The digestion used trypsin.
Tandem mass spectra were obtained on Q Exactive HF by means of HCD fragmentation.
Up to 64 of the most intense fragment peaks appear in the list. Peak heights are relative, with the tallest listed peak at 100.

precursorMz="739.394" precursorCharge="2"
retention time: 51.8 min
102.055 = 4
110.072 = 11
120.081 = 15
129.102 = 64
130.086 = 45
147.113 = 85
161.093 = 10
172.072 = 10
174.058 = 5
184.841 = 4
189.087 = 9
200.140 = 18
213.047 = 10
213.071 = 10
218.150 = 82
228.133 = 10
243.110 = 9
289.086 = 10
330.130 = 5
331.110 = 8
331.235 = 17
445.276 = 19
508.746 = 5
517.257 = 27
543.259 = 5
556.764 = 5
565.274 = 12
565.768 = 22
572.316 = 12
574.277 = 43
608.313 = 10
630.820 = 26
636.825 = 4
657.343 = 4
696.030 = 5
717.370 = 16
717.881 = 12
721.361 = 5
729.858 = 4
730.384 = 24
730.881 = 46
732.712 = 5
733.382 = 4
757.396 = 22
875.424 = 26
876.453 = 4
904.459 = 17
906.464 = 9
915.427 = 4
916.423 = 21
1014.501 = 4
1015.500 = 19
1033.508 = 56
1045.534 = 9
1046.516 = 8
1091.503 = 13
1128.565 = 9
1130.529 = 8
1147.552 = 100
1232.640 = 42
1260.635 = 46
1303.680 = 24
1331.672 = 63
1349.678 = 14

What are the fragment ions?
immonium E = 102.055, immonium F = 120.081, y1-H2O+ = 129.102, y1-NH3+ = 130.086, y1+ = 147.113, a2+ = 161.093, b2+ = 189.087, y2-H2O+ = 200.140, y2+ = 218.150, int(NI) = 228.133, y3+ = 331.235, y4+ = 445.276, b9-NH3++ = 508.746, b9++ = 517.257, b10-H2O++ = 565.274, b10-NH3++ = 565.768, b5+ = 572.316, b10++ = 574.277, b11++ = 630.820, parent-H2O++ = 730.384, parent-NH3++ = 730.881, b7+ = 757.396, b8+ = 904.459, y8+ = 906.464, b9-H2O+ = 1015.500, b9+ = 1033.508, y9-NH3+ = 1045.534, b10-NH3+ = 1130.529, b10+ = 1147.552, a11+ = 1232.640, b11+ = 1260.635, a12+ = 1303.680, b12+ = 1331.672

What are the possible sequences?
TSNIRANFENLAK
Probability: 99%

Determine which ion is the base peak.
m/z 1147.552: b10+, the first 10 residues (TSNIRANFEN), charge 1+.